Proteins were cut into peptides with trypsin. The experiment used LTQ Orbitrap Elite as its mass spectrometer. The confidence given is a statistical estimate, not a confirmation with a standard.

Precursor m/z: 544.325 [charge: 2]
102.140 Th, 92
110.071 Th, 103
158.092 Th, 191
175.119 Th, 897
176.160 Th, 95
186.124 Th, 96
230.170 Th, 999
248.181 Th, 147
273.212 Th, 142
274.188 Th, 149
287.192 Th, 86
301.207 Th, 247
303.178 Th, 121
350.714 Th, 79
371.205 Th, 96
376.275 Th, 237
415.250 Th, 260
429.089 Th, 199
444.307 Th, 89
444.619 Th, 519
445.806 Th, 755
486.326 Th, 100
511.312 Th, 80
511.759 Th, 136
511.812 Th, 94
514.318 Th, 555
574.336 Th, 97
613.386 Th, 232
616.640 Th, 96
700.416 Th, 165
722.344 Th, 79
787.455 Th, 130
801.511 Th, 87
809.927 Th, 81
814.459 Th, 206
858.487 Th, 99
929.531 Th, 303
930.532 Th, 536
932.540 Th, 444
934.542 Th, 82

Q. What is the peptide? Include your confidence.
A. {"[TMT6plex]-ANVVSNVR": 0.99}

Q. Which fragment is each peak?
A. 175.119 = y1 +R | 274.188 = y2 +V | 574.336 = y5 +VSN | 301.207 = b1 +[TMT6plex]-A | 415.250 = b2 +N | 514.318 = b3 +V | 613.386 = b4 +V | 700.416 = b5 +S | 814.459 = b6 +N | 158.092 = y1-17 | 371.205 = y3-17 | 273.212 = a1 | 486.326 = a3 | 230.170 = intact tag

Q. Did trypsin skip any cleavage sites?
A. Missed sites: 0.

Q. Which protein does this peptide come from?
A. Mannosyl-oligosaccharide glucosidase (Mogs, O88941), residues 786 to 793.

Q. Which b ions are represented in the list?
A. b1, b2, b3, b4, b5 and b6.

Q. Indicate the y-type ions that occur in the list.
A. y1, y2 and y5.